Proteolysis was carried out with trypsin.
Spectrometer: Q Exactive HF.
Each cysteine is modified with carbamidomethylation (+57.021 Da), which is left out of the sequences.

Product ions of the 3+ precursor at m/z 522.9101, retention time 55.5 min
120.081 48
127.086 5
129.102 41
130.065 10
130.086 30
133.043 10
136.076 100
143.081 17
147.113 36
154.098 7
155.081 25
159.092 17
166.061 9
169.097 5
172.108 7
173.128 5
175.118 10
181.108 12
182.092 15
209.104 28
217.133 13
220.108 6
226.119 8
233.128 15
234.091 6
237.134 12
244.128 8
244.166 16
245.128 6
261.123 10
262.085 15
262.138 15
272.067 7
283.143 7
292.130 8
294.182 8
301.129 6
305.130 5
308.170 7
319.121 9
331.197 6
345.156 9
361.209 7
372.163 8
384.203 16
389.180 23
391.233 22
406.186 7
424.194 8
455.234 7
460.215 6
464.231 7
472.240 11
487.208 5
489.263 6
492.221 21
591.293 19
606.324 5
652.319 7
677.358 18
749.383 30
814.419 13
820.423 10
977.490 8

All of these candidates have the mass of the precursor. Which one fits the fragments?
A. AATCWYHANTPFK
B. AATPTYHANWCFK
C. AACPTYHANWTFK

Answer: A
Ion matches (b and y): 9 for A, 4 for B and 3 for C.

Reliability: very high
Fragment ions:
- 120.081: imm. F
- 129.102: y1-H2O
- 130.086: y1-NH3
- 133.043: imm. C(cam)
- 136.076: imm. Y
- 143.081: b2
- 147.113: y1
- 159.092: imm. W
- 226.119: b3-H2O
- 244.128: b3
- 294.182: y2
- 372.163: int(YHA)
- 391.233: y3
- 424.194: int(HANT)
- 460.215: int(NTPF)
- 487.208: int(WYH)
- 606.324: y5
- 677.358: y6
- 814.419: y7
- 977.490: y8
Further peaks fit a co-eluting peptide: QAYFVHAPYQVDK/3 at m/z 522.60, with y2 262.138, y3 361.209, y4 489.263, y6 749.383, y7 820.423